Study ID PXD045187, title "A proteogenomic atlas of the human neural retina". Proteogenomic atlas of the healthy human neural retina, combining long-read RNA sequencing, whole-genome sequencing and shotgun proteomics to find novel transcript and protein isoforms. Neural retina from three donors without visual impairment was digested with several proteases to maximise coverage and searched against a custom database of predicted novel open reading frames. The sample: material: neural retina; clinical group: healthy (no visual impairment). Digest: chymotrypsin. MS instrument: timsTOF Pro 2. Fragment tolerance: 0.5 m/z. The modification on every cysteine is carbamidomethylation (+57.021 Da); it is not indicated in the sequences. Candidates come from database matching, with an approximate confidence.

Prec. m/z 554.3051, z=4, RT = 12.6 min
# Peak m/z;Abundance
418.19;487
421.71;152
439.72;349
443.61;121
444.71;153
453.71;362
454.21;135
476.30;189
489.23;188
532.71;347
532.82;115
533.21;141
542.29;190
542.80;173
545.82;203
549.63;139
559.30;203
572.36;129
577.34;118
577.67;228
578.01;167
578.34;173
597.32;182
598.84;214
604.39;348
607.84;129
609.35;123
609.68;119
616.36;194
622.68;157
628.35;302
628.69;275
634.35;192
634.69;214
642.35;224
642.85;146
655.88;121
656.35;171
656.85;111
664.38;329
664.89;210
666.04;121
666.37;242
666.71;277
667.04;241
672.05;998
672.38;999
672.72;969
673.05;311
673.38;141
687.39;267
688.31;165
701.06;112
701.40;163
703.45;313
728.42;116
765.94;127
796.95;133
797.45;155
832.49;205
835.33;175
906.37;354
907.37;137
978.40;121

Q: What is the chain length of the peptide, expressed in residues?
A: Residues: 21.

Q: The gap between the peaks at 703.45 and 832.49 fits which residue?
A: Observed 129.04, residue mass 129.04, matched to glutamate (E).

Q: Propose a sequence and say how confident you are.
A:
* SLGNIHHKPGGGQVEVKSEKL: almost certain, 99%

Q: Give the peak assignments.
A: 476.30 is y(4) | 604.39 is y(5) | 703.45 is y(6) | 832.49 is y(7) | 664.38 is y(13)^2+ | 728.42 is y(14)^2+ | 672.38 is y(19)^3+ | 642.35 is b(13)^2+ | 578.34 is b(12)^2+ or y(11)-18^2+ | 796.95 is y(15)^2+ or b(16)-18^2+

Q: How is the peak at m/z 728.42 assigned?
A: You are looking at y(14)^2+ at m/z 728.42, which corresponds to the last 14 residues (KPGGGQVEVKSEKL), charge 2+.